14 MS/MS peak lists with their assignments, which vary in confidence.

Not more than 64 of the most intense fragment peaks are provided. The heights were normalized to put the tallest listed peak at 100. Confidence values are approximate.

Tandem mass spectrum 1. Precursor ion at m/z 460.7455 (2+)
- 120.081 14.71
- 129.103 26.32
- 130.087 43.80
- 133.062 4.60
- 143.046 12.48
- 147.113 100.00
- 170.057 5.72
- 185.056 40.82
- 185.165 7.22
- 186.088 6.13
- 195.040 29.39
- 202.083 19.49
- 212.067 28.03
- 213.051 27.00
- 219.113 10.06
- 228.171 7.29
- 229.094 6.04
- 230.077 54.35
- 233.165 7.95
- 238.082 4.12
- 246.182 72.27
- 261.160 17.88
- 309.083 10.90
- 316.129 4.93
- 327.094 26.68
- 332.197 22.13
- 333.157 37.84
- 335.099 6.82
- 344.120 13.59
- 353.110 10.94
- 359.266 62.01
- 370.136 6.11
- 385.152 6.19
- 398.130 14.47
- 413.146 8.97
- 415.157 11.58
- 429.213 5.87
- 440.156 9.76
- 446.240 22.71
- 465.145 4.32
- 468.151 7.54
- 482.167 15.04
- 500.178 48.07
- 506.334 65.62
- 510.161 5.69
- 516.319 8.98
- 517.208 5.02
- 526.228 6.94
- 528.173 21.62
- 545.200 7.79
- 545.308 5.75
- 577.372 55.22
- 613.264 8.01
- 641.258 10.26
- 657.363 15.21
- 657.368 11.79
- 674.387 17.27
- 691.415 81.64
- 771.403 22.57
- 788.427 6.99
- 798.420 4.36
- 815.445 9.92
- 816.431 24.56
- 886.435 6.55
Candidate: N(deam)NNAFLVK (confidence 80%); or NN(deam)NAFLVK (confidence 20%)
Assignments under the best match: 120.081 (imm F), 129.103 (y1-H2O), 130.087 (y1-NH3), 147.113 (y1), 186.088 (int(NA)), 202.083 (a2), 212.067 (b2-H2O), 213.051 (b2-NH3), 219.113 (int(AF)), 228.171 (y2-H2O), 229.094 (int(NN)), 230.077 (b2), 233.165 (int(FL-CO)), 246.182 (y2), 261.160 (int(FL)), 316.129 (a3), 327.094 (b3-NH3), 332.197 (int(AFL)), 333.157 (int(NAF)), 344.120 (b3), 359.266 (y3), 398.130 (b4-NH3), 415.157 (b4), 446.240 (int(NAFL)), 506.334 (y4), 545.200 (b5-NH3), 577.372 (y5), 674.387 (y6-NH3), 691.415 (y6), 788.427 (y7-NH3)

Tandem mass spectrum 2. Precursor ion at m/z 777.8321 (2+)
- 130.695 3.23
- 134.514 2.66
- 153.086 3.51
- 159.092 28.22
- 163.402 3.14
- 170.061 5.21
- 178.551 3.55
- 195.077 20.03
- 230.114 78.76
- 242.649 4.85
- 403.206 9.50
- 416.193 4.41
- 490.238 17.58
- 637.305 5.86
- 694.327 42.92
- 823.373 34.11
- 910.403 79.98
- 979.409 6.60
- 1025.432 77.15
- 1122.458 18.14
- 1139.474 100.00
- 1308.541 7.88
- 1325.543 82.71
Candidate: TQWNN(deam)SEGFSGGNR (confidence 99%)
Assignments: 159.092 (imm W), 230.114 (b2), 403.206 (y4), 416.193 (b3), 490.238 (y5), 637.305 (y6), 694.327 (y7), 823.373 (y8), 910.403 (y9), 1025.432 (y10), 1139.474 (y11), 1325.543 (y12)

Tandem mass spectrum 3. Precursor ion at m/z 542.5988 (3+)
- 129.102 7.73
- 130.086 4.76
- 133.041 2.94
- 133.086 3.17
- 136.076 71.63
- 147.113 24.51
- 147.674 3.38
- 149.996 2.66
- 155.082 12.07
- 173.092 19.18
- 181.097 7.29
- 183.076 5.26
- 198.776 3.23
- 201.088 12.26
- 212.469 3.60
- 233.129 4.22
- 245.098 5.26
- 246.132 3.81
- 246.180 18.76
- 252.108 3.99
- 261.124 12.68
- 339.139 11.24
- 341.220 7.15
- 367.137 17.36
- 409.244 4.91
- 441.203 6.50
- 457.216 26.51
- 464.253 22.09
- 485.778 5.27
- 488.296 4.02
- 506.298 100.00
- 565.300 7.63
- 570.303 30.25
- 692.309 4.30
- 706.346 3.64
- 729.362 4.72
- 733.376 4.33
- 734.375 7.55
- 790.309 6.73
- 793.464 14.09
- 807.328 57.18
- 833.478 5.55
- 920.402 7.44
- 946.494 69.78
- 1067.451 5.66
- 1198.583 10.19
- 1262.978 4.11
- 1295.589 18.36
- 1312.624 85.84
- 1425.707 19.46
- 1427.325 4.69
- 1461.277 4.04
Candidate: EALNN(deam)HPDLDPYVK (confidence 80%); or EALN(deam)NHPDLDPYVK (confidence 15%)
Assignments under the best match: 129.102 (y1-H2O), 130.086 (y1-NH3), 136.076 (imm Y), 147.113 (y1), 173.092 (a2), 183.076 (b2-H2O), 201.088 (b2), 233.129 (int(PY-CO)), 246.180 (y2), 261.124 (int(PY)), 367.137 (int(NN(deam)H)), 409.244 (y3), 441.203 (int(PDLD)), 506.298 (y4), 946.494 (y8), 1198.583 (y10), 1295.589 (y11-NH3), 1312.624 (y11), 1425.707 (y12)

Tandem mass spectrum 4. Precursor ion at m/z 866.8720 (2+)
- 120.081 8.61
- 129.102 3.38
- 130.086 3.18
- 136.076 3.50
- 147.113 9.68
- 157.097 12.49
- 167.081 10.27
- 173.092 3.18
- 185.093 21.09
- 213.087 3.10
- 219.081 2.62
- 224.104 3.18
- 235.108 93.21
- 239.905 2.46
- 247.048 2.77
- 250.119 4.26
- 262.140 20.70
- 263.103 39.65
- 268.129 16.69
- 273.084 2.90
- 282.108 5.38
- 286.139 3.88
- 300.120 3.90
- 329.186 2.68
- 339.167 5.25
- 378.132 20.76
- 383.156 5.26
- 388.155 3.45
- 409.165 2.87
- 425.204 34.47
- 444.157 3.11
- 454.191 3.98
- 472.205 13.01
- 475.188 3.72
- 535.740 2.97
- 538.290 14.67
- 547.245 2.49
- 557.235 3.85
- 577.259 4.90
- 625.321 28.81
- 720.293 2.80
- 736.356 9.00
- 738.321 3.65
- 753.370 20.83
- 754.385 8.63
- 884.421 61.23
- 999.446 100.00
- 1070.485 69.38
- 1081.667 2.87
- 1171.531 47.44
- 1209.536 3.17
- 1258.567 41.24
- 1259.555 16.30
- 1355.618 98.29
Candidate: DFDPSTAN(deam)MQSLYDK (confidence 99%)
Assignments: 120.081 (imm F), 129.102 (y1-H2O), 130.086 (y1-NH3), 136.076 (imm Y), 147.113 (y1), 157.097 (int(PS-CO)), 167.081 (int(PS-H2O)), 173.092 (int(TA)), 185.093 (int(PS)), 213.087 (int(DP)), 235.108 (a2), 262.140 (y2), 263.103 (b2), 268.129 (int(PST-H2O)), 282.108 (int(DPS-H2O)), 286.139 (int(PST)), 300.120 (int(DPS)), 378.132 (b3), 425.204 (y3), 472.205 (int(PSTAN(deam))), 475.188 (b4), 535.740 (y9++), 538.290 (y4), 577.259 (y10-H2O++), 625.321 (y5), 736.356 (y6-NH3), 884.421 (y7), 999.446 (y8), 1070.485 (y9), 1171.531 (y10), 1258.567 (y11), 1355.618 (y12)

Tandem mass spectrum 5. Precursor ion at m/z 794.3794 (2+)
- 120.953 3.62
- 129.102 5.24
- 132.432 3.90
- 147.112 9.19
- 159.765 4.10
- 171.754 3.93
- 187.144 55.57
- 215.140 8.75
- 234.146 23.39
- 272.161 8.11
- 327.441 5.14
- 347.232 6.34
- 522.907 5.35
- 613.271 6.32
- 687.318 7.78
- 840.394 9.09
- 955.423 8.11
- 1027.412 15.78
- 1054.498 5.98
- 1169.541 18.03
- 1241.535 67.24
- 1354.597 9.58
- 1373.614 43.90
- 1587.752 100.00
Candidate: TLGFDVDGAVEDLSK with a sodium ion in place of a proton (+21.982 Da) (unlocalised) (confidence 90%)
Assignments: 129.102 (y1-H2O), 147.112 (y1), 187.144 (a2), 215.140 (b2), 234.146 (y2), 272.161 (b3), 347.232 (y3), 613.271 (y5), 687.318 (y13++), 840.394 (y8), 955.423 (y9), 1054.498 (y10), 1169.541 (y11), 1241.535 (b12), 1354.597 (b13), 1373.614 (y13), 1587.752 (parent)

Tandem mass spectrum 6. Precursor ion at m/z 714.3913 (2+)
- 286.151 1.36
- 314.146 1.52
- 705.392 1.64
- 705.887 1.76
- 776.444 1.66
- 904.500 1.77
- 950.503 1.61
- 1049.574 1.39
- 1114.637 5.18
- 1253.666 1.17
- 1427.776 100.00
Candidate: (fo)-REPIQAVQVFGR (confidence 85%)
Assignments: 286.151 (a2), 314.146 (b2), 776.444 (y7), 904.500 (y8), 950.503 (b8), 1049.574 (b9), 1114.637 (y10), 1253.666 (b11), 1427.776 (parent)

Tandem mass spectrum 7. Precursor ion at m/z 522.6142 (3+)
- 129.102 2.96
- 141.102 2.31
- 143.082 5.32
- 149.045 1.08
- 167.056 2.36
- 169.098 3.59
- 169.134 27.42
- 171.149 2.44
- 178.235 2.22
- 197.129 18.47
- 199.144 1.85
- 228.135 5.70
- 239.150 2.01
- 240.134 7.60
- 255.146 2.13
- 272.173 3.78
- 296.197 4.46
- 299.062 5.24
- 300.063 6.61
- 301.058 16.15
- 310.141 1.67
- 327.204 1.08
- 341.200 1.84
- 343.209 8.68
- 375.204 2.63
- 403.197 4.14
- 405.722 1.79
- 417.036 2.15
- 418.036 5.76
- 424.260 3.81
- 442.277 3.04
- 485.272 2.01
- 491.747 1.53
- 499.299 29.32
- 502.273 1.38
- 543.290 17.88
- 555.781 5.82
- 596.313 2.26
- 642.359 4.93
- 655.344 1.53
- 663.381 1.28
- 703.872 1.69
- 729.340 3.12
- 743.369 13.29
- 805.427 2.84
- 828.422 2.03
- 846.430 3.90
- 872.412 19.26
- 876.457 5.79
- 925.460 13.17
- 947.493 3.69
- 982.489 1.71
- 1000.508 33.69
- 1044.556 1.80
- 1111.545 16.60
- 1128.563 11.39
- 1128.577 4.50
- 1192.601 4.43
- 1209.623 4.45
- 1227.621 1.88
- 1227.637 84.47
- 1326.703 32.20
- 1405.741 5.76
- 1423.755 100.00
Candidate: AAPVVQKEEN(deam)GVAPR (confidence 95%)
Assignments: 141.102 (int(AP-CO)), 143.082 (b2), 169.098 (int(AP)), 169.134 (int(PV-CO)), 171.149 (int(VV-CO)), 197.129 (int(PV)), 199.144 (int(VV)), 228.135 (int(VQ)), 240.134 (b3), 255.146 (y2-NH3), 272.173 (y2), 296.197 (int(PVV)), 327.204 (int(VVQ)), 343.209 (y3), 442.277 (y4), 485.272 (int(VQKE)), 491.747 (y9-H2O++), 499.299 (y5), 555.781 (y10-H2O++), 655.344 (y12-NH3++), 703.872 (y13-NH3++), 743.369 (y7), 872.412 (y8), 982.489 (y9-H2O), 1000.508 (y9), 1111.545 (y10-NH3), 1128.563 (y10), 1209.623 (y11-H2O), 1227.637 (y11), 1326.703 (y12), 1405.741 (y13-H2O), 1423.755 (y13)

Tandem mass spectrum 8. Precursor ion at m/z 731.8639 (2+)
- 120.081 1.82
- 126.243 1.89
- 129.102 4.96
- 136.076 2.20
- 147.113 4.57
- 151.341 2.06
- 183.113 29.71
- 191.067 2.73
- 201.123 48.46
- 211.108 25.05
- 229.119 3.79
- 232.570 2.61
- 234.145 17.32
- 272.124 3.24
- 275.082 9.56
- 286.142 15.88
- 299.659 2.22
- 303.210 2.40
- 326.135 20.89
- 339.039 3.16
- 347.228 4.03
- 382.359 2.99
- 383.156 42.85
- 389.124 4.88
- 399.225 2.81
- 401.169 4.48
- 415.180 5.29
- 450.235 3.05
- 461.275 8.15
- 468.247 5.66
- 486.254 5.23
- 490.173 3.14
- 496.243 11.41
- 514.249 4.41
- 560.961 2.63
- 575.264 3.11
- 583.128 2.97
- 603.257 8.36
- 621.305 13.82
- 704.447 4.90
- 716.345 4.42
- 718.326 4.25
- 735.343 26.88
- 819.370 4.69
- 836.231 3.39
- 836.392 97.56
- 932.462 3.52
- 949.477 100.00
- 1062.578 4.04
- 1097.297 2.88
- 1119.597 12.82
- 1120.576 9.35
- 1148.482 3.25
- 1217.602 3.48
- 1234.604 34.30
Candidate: EVN(deam)GLLTNC(cam)NISK (confidence 99%)
Assignments: 129.102 (y1-H2O), 147.113 (y1), 201.123 (a2), 211.108 (b2-H2O), 229.119 (b2), 234.145 (y2), 272.124 (int(VN(deam)G)), 275.082 (int(NC(cam))), 286.142 (int(N(deam)GL)), 326.135 (b3-H2O), 347.228 (y3), 383.156 (b4-H2O), 389.124 (int(NC(cam)N)), 399.225 (int(N(deam)GLL)), 401.169 (b4), 461.275 (y4), 486.254 (a5), 490.173 (int(TNC(cam)N)), 496.243 (b5-H2O), 514.249 (b5), 621.305 (y5), 718.326 (y6-NH3), 735.343 (y6), 819.370 (y7-NH3), 836.392 (y7), 932.462 (y8-NH3), 949.477 (y8), 1062.578 (y9), 1119.597 (y10), 1217.602 (y11-NH3), 1234.604 (y11)

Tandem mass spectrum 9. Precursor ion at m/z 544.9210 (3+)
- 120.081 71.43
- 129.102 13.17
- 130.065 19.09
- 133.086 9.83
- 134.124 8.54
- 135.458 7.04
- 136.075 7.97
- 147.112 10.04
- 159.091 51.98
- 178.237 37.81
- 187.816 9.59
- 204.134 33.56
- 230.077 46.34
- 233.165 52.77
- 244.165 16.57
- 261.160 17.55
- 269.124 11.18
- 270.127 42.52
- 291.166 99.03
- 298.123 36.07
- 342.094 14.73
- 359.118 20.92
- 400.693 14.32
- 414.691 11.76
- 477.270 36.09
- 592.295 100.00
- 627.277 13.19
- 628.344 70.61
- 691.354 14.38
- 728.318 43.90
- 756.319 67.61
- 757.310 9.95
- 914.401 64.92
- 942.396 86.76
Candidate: LFIDNEWVDSVSGK with an aluminium ion in place of three protons (+23.958 Da); the site is not settled (confidence 90%)
Assignments: 120.081 (imm F), 129.102 (y1-H2O), 147.112 (y1), 159.091 (imm W), 204.134 (y2), 233.165 (a2), 261.160 (b2), 291.166 (y3), 477.270 (y5), 592.295 (y6), 627.277 (b5), 691.354 (y7), 728.318 (a6), 756.319 (b6), 914.401 (a7), 942.396 (b7)

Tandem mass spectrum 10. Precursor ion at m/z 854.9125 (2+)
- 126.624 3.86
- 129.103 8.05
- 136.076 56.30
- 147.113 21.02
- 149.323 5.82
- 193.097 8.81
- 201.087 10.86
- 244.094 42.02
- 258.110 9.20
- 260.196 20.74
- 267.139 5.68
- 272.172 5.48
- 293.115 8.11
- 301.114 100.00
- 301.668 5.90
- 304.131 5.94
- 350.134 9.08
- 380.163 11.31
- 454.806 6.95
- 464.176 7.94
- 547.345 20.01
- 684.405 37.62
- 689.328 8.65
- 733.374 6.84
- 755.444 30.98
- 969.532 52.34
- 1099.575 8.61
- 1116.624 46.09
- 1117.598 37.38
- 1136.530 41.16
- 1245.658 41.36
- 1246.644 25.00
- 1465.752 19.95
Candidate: (carb)-AEGYEFDVAHTSVLK (confidence 80%)
Assignments: 129.103 (y1-H2O), 136.076 (imm Y), 147.113 (y1), 244.094 (b2), 260.196 (y2), 293.115 (int(YE)), 301.114 (b3), 350.134 (int(EGY)), 464.176 (b4), 547.345 (y5), 684.405 (y6), 733.374 (y13++), 755.444 (y7), 969.532 (y9), 1099.575 (y10-NH3), 1116.624 (y10), 1245.658 (y11), 1465.752 (y13)

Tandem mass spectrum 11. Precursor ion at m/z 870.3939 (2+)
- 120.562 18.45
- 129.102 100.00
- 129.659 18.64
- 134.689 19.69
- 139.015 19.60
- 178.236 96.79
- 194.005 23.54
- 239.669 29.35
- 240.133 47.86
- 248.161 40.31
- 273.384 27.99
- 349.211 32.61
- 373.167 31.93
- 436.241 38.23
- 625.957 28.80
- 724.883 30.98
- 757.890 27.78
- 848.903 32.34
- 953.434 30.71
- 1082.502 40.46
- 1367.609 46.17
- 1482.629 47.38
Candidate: KEN(deam)GEVETSEAESTTK (confidence 90%)
Assignments: 129.102 (y1-H2O), 240.133 (b2-H2O), 248.161 (y2), 349.211 (y3), 373.167 (b3), 436.241 (y4), 953.434 (y9), 1082.502 (y10), 1367.609 (y13), 1482.629 (y14)

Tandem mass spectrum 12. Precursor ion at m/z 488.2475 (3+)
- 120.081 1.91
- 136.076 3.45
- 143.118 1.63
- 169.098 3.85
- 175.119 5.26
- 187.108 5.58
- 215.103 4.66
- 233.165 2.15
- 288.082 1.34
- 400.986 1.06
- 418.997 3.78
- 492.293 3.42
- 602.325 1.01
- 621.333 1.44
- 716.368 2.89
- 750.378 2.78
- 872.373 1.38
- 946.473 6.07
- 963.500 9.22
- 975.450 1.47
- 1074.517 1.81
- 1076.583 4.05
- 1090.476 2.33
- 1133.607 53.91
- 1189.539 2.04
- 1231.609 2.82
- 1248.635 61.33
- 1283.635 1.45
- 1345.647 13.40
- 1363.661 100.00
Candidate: VDN(deam)GLGREEFAVR (confidence 95%)
Assignments: 120.081 (imm F), 175.119 (y1), 187.108 (a2), 215.103 (b2), 288.082 (int(DN(deam)G)), 492.293 (y4), 621.333 (y5), 750.378 (y6), 946.473 (y8-NH3), 963.500 (y8), 1076.583 (y9), 1133.607 (y10), 1189.539 (b11), 1231.609 (y11-NH3), 1248.635 (y11), 1345.647 (y12-H2O), 1363.661 (y12)

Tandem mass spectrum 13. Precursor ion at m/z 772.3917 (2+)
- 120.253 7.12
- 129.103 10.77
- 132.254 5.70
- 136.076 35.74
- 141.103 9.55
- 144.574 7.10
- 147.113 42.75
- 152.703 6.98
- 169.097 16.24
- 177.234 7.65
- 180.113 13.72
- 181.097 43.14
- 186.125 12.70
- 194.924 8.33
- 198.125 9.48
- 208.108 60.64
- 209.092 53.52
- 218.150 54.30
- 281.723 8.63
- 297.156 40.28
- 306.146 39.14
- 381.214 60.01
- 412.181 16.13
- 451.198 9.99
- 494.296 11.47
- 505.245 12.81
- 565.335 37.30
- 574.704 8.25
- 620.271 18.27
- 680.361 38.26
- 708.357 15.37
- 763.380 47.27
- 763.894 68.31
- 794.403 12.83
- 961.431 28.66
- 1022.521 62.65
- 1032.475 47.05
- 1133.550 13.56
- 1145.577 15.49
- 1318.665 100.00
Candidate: QPPAQDLNN(deam)AIYAK (confidence 98%)
Assignments: 129.103 (y1-H2O), 136.076 (imm Y), 141.103 (int(PA-CO)), 147.113 (y1), 169.097 (int(PA)), 198.125 (a2), 208.108 (b2-H2O), 209.092 (b2-NH3), 218.150 (y2), 297.156 (int(PAQ)), 306.146 (b3-NH3), 381.214 (y3), 412.181 (int(PAQD)), 494.296 (y4), 505.245 (b5-NH3), 565.335 (y5), 620.271 (b6-NH3), 680.361 (y6), 708.357 (y13++), 763.380 (parent-H2O++), 794.403 (y7), 961.431 (b9-H2O), 1022.521 (y9), 1032.475 (b10-H2O), 1133.550 (y10-NH3), 1318.665 (y12)

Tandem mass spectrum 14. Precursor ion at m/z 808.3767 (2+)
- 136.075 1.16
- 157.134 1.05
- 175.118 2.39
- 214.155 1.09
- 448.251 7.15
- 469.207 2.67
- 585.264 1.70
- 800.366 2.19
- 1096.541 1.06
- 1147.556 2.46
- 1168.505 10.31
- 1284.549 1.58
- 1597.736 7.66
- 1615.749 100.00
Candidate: AIFDVANWNDVSSR and a sodium ion in place of a proton (+21.982 Da), position not fixed by the fragments (confidence 40%)
Assignments: 157.134 (a2), 175.118 (y1), 448.251 (y4), 469.207 (b4), 1147.556 (y10), 1168.505 (b10), 1284.549 (y11), 1615.749 (parent)

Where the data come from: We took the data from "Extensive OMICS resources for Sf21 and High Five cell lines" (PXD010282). Species in the dataset: Spodoptera frugiperda and Trichoplusia ni. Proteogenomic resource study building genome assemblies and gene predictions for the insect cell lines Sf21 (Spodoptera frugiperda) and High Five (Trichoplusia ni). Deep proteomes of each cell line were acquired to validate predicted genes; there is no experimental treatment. Digest: trypsin. Fragment peaks have been charge-reduced to 1+ wherever their charge could be determined.